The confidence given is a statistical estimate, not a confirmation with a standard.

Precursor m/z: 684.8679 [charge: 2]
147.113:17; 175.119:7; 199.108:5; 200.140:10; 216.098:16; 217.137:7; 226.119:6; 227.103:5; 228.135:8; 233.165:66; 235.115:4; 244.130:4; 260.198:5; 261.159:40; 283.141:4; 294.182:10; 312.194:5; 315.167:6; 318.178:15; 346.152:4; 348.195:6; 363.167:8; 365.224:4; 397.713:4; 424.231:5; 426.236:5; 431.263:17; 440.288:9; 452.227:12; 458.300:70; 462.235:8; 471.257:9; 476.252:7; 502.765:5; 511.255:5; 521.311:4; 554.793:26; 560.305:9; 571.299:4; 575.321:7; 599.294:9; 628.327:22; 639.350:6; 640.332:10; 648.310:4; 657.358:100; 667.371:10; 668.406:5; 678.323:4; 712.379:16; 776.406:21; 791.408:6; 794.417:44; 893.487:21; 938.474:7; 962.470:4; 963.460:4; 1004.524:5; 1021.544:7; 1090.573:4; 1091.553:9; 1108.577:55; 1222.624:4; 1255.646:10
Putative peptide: IFSQVHPELGNK
Confidence: very high, 99%
Calculated mass: 1367.7197 Da | Mass error: +1.1 ppm | Explained intensity: 76% | Bonds covered: 11 of 11 | Neutral mass: 1367.721 Da | Order taken from the database: none
Marked peaks:
| m/z | ion |
|---|---|
| 147.113 | y1 |
| 199.108 | PE-CO internal |
| 200.140 | QV-CO internal |
| 216.098 | SQ internal |
| 227.103 | PE internal |
| 228.135 | QV internal |
| 233.165 | a2 |
| 244.130 | y2-NH3 |
| 261.159 | b2 |
| 315.167 | SQV internal |
| 318.178 | y3 |
| 348.195 | b3 |
| 363.167 | FSQ internal |
| 397.713 | y7^2 |
| 431.263 | y4 |
| 452.227 | SQVH internal |
| 462.235 | FSQV internal |
| 476.252 | b4 |
| 502.765 | y9-NH3^2 |
| 511.255 | PELGN internal |
| 554.793 | b10^2 |
| 560.305 | y5 |
| 575.321 | b5 |
| 628.327 | y11^2 |
| 639.350 | y6-H2O |
| 640.332 | y6-NH3 |
| 657.358 | y6 |
| 712.379 | b6 |
| 776.406 | y7-H2O |
| 794.417 | y7 |
| 893.487 | y8 |
| 938.474 | b8 |
| 1004.524 | y9-NH3 |
| 1021.544 | y9 |
| 1090.573 | b10-H2O |
| 1091.553 | b10-NH3 |
| 1108.577 | b10 |
| 1222.624 | b11 |
| 1255.646 | y11 |

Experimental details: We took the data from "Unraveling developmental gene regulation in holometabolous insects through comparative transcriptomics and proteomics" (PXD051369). The origin of the sample is Bombyx mori. Experimental condition: material: whole animal; time: pupa, day 3 post-pupation; stage: pupa. Proteolysis: trypsin. Fragment spectra were generated by HCD and measured on Orbitrap Exploris 480.